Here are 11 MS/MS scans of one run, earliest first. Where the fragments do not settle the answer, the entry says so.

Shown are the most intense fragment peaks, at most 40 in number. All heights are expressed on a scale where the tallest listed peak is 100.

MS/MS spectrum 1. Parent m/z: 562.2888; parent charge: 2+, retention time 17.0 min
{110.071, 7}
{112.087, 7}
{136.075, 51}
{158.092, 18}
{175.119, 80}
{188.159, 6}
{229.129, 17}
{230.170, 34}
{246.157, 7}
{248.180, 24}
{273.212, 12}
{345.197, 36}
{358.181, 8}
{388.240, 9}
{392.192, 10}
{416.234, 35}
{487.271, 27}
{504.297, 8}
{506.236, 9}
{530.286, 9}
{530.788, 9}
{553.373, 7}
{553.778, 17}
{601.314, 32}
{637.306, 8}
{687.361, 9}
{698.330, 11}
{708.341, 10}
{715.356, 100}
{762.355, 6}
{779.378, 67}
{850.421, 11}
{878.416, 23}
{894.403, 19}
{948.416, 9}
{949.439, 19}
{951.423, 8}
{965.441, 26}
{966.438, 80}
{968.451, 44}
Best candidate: (tmt)-DAANNYAR (0.99)
Calculated monoisotopic mass: 1122.5621 Da | Precursor mass error: +0.9 ppm | Backbone bonds with an ion: 7 of 7 | Precursor neutral mass: 1122.563 Da
Peak identities:
- 175.12: y1 +R
- 246.16: y2 +A
- 637.31: y5 +NNY
- 708.34: y6 +A
- 779.38: y7 +A
- 345.20: b1 +(tmt)-D
- 416.23: b2 +A
- 487.27: b3 +A
- 601.31: b4 +N
- 715.36: b5 +N
- 878.42: b6 +Y
- 158.09: y1-NH3
- 229.13: y2-NH3
- 392.19: y3-NH3
- 506.24: y4-NH3
- 762.36: y7-NH3
- 698.33: b5-NH3
- 388.24: a2
- 687.36: a5
- 850.42: a6
- 553.78: p-NH3²⁺
- 112.09: R-NH3 immonium
- 136.08: Y immonium
- 230.17: intact tag

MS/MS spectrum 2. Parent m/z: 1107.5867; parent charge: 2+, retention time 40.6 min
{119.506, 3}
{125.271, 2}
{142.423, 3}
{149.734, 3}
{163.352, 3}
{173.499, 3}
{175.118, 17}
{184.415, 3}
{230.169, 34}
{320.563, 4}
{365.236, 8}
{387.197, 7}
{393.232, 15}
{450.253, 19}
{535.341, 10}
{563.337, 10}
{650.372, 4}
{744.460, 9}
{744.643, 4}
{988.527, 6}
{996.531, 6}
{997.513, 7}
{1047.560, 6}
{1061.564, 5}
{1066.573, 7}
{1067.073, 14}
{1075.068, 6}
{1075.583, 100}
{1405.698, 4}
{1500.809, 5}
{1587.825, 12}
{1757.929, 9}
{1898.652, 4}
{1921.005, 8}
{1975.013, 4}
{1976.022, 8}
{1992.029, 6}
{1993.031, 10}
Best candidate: (tmt)-YGISSM(ox)IQSQEK(tmt)PDR as its M+1 isotope (0.99)
Calculated monoisotopic mass: 2212.1564 Da | Backbone bonds with an ion: 8 of 14 | Precursor neutral mass: 2213.159 Da (M+1 peak)
Peak identities:
- 175.12: y1 +R
- 387.20: y3 +PD
- 744.46: y4 +K(tmt)
- 393.23: b1 +(tmt)-Y
- 450.25: b2 +G
- 563.34: b3 +I
- 650.37: b4 +S
- 997.51: b7 +SM(ox)I
- 365.24: a1
- 535.34: a3
- 230.17: intact tag

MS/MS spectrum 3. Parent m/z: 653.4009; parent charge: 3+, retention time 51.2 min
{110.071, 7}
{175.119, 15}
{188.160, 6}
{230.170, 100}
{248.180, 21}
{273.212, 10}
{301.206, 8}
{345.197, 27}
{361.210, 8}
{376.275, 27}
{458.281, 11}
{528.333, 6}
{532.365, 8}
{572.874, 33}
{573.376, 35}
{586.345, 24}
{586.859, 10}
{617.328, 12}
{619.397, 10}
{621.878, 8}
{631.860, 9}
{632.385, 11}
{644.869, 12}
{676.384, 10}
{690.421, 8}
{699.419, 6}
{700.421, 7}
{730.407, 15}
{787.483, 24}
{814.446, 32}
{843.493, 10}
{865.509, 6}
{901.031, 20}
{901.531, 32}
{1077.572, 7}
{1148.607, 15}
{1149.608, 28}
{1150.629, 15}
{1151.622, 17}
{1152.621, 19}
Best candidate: (tmt)-DLQLDK(tmt)PASGVK(tmt) (0.99)
Calculated monoisotopic mass: 1957.1817 Da | Precursor mass error: -0.4 ppm | Backbone bonds with an ion: 10 of 11 | Precursor neutral mass: 1957.181 Da
Peak identities:
- 376.28: y1 +K(tmt)
- 532.37: y3 +GV
- 619.40: y4 +S
- 690.42: y5 +A
- 787.48: y6 +P
- 572.87: y7²⁺ +K(tmt)
- 345.20: b1 +(tmt)-D
- 458.28: b2 +L
- 586.35: b3 +Q
- 699.42: b4 +L
- 814.45: b5 +D
- 621.88: y8-NH3²⁺
- 230.17: intact tag
- 573.38: y7²⁺ isotope

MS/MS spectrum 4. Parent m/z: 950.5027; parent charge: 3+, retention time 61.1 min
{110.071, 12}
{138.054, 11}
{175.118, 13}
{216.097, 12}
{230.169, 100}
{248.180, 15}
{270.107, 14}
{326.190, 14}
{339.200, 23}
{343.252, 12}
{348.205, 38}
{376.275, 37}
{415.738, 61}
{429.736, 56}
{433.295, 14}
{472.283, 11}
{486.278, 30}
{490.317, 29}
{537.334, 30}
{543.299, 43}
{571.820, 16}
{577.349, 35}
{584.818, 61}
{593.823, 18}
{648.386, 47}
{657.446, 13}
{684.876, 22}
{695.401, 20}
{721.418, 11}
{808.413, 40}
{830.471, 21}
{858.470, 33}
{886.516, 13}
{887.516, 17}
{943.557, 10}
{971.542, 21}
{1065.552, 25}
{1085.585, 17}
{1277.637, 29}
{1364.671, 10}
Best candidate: (tmt)-IGHTGYLNTVTVSPDGSLC(cam)ASGGK(tmt) (0.99)
Calculated monoisotopic mass: 2848.4795 Da | Precursor mass error: +2.4 ppm | Backbone bonds with an ion: 16 of 23 | Precursor neutral mass: 2848.486 Da
Peak identities:
- 376.28: y1 +K(tmt)
- 433.30: y2 +G
- 490.32: y3 +G
- 577.35: y4 +S
- 648.39: y5 +A
- 808.41: y6 +C(cam)
- 1065.55: y9 +GSL
- 1277.64: y11 +PD
- 1364.67: y12 +S
- 343.25: b1 +(tmt)-I
- 537.33: b3 +GH
- 695.40: b5 +TG
- 348.21: b5²⁺
- 858.47: b6 +Y
- 429.74: b6²⁺
- 971.54: b7 +L
- 486.28: b7²⁺
- 1085.59: b8 +N
- 543.30: b8²⁺
- 593.82: b9²⁺ +T
- 339.20: b5-H2O²⁺
- 584.82: b9-H2O²⁺
- 684.88: b11-H2O²⁺
- 830.47: a6
- 943.56: a7
- 216.10: internal NT
- 270.11: internal PDG
- 110.07: H immonium
- 230.17: intact tag

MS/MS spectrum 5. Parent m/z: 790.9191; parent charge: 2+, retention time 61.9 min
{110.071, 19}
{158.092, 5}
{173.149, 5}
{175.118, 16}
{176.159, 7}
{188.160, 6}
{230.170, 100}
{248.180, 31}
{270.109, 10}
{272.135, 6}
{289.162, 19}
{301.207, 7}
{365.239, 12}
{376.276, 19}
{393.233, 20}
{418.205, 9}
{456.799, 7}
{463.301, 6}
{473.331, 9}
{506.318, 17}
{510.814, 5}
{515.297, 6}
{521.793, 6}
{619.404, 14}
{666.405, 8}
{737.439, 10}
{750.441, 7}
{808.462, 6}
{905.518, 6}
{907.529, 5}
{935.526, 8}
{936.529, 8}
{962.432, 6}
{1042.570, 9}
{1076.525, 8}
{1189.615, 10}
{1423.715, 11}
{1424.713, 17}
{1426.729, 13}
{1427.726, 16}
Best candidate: (tmt)-YLLMGQVEENR (0.99)
Calculated monoisotopic mass: 1579.8231 Da | Precursor mass error: +0.3 ppm | Backbone bonds with an ion: 8 of 10 | Precursor neutral mass: 1579.824 Da
Peak identities:
- 175.12: y1 +R
- 289.16: y2 +N
- 418.21: y3 +E
- 962.43: y8
- 393.23: b1 +(tmt)-Y
- 506.32: b2 +L
- 619.40: b3 +L
- 750.44: b4 +M
- 935.53: b6 +GQ
- 158.09: y1-NH3
- 272.14: y2-NH3
- 365.24: a1
- 907.53: a6
- 230.17: intact tag
- 936.53: b6 isotope

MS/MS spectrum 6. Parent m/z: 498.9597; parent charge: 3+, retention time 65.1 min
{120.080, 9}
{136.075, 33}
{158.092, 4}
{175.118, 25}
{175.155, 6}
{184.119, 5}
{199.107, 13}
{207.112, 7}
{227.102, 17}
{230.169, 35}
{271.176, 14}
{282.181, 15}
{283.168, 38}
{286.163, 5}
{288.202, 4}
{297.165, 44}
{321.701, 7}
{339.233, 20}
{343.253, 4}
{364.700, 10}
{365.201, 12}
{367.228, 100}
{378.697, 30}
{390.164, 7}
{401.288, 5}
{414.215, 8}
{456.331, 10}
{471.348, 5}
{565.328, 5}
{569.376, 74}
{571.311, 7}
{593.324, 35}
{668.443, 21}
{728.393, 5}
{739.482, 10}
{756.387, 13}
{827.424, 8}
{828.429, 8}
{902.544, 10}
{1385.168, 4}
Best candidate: (tmt)-HPEYAVS(-h2o)VLLR (0.90)
Calculated monoisotopic mass: 1493.8557 Da | Precursor mass error: +1.0 ppm | Backbone bonds with an ion: 8 of 10 | Precursor neutral mass: 1493.857 Da
Peak identities:
- 175.12: y1 +R
- 288.20: y2 +L
- 401.29: y3 +L
- 569.38: y5 +S(-h2o)V
- 668.44: y6 +V
- 739.48: y7 +A
- 902.54: y8 +Y
- 367.23: b1 +(tmt)-H
- 184.12: b1²⁺
- 593.32: b3 +PE
- 297.17: b3²⁺
- 756.39: b4 +Y
- 378.70: b4²⁺
- 827.42: b5 +A
- 414.22: b5²⁺
- 158.09: y1-NH3
- 271.18: y2-NH3
- 339.23: a1
- 565.33: a3
- 728.39: a4
- 199.11: internal PE-CO
- 227.10: internal PE
- 282.18: internal S(-h2o)VL
- 390.16: internal PEY
- 136.08: Y immonium
- 230.17: intact tag

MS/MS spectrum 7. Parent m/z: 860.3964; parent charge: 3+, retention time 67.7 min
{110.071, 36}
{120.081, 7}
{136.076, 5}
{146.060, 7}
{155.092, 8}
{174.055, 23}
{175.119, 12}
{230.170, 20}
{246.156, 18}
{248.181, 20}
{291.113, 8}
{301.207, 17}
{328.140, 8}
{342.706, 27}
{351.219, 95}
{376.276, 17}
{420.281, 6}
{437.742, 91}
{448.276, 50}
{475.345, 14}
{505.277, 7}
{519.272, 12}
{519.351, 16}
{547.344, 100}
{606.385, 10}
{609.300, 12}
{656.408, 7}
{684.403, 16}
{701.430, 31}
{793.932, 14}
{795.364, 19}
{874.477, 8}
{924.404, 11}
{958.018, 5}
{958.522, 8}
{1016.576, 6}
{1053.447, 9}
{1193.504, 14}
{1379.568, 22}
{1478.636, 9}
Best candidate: (tmt)-AFVHW(kyn)YVGEGM(ox)EEGEFSEAR (0.90)
Calculated monoisotopic mass: 2578.1637 Da | Precursor mass error: +1.4 ppm | Backbone bonds with an ion: 12 of 19 | Precursor neutral mass: 2578.167 Da
Peak identities:
- 175.12: y1 +R
- 246.16: y2 +A
- 609.30: y5 +FSE
- 795.36: y7 +GE
- 924.40: y8 +E
- 1053.45: y9 +E
- 301.21: b1 +(tmt)-A
- 448.28: b2 +F
- 547.34: b3 +V
- 684.40: b4 +H
- 342.71: b4²⁺
- 874.48: b5 +W(kyn)
- 437.74: b5²⁺
- 519.27: b6²⁺ +Y
- 1193.50: y11-CH4SO
- 1379.57: y13-CH4SO
- 1478.64: y14-CH4SO
- 420.28: a2
- 519.35: a3
- 656.41: a4
- 328.14: internal HW(kyn)
- 110.07: H immonium
- 120.08: F immonium
- 136.08: Y immonium
- 230.17: intact tag

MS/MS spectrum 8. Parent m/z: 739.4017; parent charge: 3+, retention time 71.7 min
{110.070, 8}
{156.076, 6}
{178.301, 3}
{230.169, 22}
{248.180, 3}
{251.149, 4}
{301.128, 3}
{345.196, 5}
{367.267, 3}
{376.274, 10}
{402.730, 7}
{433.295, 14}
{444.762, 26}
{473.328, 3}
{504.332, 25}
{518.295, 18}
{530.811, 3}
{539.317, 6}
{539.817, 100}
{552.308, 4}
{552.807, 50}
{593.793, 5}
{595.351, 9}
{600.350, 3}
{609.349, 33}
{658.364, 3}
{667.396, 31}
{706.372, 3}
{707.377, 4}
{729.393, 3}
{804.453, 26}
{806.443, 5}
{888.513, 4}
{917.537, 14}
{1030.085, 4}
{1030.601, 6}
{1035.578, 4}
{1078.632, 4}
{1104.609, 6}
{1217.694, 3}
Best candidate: (tmt)-DK(tmt)ADFC(triox)IIHYAGK(tmt) (0.90)
Calculated monoisotopic mass: 2215.1916 Da | Precursor mass error: -3.7 ppm | Backbone bonds with an ion: 10 of 12 | Precursor neutral mass: 2215.183 Da
Peak identities:
- 376.27: y1 +K(tmt)
- 433.30: y2 +G
- 504.33: y3 +A
- 667.40: y4 +Y
- 804.45: y5 +H
- 402.73: y5²⁺
- 917.54: y6 +I
- 345.20: b1 +(tmt)-D
- 888.51: b4 +K(tmt)AD
- 444.76: b4²⁺
- 1035.58: b5 +F
- 518.30: b5²⁺
- 593.79: b6²⁺ +C(triox)
- 110.07: H immonium
- 230.17: intact tag

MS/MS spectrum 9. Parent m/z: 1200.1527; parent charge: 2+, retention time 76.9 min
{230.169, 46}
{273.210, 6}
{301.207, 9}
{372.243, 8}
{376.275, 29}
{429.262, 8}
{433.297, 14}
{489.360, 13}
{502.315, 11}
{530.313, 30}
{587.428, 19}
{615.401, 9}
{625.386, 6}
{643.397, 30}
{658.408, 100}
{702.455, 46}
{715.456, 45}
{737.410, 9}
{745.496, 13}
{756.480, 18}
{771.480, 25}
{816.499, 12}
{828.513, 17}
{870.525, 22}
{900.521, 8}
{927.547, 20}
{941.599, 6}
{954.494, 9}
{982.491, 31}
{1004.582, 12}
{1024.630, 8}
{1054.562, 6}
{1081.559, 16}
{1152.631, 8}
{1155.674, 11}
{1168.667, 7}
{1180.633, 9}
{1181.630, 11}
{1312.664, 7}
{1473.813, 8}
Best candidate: (tmt)-K(tmt)DC(triox)EVVM(ox)MIGLPGAGK(tmt) (0.50); (tmt)-K(tmt)DC(triox)EVVMM(ox)IGLPGAGK(tmt) (0.40)
Localization is not certain.
Precursor neutral mass: 2398.291 Da
Peak identities (top candidate):
- 376.28: y1 +K(tmt)
- 433.30: y2 +G
- 658.41: y5 +PGA
- 828.51: y7 +GL
- 941.60: y8 +I
- 587.43: b1 +(tmt)-K(tmt)
- 702.46: b2 +D
- 982.49: b4 +C(triox)E
- 1081.56: b5 +V
- 1180.63: b6 +V
- 1155.67: y10-CH4SO
- 954.49: a4
- 1152.63: a6
- 230.17: intact tag
- 1181.63: b6 isotope

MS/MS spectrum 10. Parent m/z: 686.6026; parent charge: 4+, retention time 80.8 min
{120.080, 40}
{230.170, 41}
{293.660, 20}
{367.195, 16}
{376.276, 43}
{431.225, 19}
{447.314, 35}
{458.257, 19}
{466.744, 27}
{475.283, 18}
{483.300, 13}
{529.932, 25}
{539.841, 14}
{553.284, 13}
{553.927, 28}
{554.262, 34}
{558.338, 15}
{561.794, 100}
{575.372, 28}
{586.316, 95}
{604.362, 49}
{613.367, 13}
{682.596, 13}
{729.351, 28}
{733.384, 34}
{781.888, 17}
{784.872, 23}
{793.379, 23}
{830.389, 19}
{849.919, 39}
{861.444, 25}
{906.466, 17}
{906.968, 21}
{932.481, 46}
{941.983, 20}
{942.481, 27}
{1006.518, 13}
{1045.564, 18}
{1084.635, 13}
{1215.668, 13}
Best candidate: (tmt)-NNQFQALLQYGDPVNAQQAK(tmt) plus a calcium ion in place of two protons (+37.947 Da), site not determined (0.90)
Precursor neutral mass: 2742.381 Da
Peak identities:
- 376.28: y1 +K(tmt)
- 447.31: y2 +A
- 575.37: y3 +Q
- 1084.64: y8
- 729.35: y11²⁺ +YGD(ca)
- 793.38: y12²⁺ +Q
- 849.92: y13²⁺ +L
- 906.47: y14²⁺ +L
- 941.98: y15²⁺ +A
- 458.26: b2 +(tmt)-NN
- 586.32: b3 +Q
- 733.38: b4 +F
- 861.44: b5 +Q
- 932.48: b6 +A
- 1045.56: b7 +L
- 784.87: y12-NH3²⁺
- 120.08: F immonium
- 230.17: intact tag
- 906.97: y14²⁺ isotope
- 942.48: y15²⁺ isotope

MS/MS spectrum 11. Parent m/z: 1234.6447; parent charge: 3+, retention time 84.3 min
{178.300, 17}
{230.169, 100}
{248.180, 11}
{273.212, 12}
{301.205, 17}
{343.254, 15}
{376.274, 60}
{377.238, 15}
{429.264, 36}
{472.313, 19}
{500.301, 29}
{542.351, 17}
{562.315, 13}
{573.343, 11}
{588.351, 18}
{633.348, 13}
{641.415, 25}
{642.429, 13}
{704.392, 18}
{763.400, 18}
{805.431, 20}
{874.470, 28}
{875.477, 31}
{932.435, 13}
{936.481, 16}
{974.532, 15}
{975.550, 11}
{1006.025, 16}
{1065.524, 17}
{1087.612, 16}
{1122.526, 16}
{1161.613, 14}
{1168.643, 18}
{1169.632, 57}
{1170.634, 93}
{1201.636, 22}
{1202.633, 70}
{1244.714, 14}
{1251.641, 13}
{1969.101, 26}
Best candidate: (tmt)-FGQAATMEGIGAIGGTPPAFNRPAPGAEFAPN(deam)K(tmt) (0.90)
Calculated monoisotopic mass: 3700.9077 Da | Precursor mass error: +1.2 ppm | Backbone bonds with an ion: 11 of 32 | Precursor neutral mass: 3700.912 Da
Peak identities:
- 376.27: y1 +K(tmt)
- 588.35: y3 +PN(deam)
- 1006.03: y17²⁺
- 377.24: b1 +(tmt)-F
- 562.32: b3 +GQ
- 633.35: b4 +A
- 704.39: b5 +A
- 805.43: b6 +T
- 936.48: b7 +M
- 1065.52: b8 +E
- 1122.53: b9 +G
- 1161.61: y21-NH3²⁺
- 230.17: intact tag

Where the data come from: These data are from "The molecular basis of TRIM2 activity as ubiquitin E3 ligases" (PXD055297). Organisms in this study: Homo sapiens and Mus musculus. Lysis, reduction/alkylation, SP3 trypsin digestion, TMT isobaric labelling, pooling, offline high pH reversed-phase fractionation; nanoLC C18 with DDA on Orbitrap Fusion Lumos, positive mode. The protease here was trypsin. Precursor fragmentation: HCD.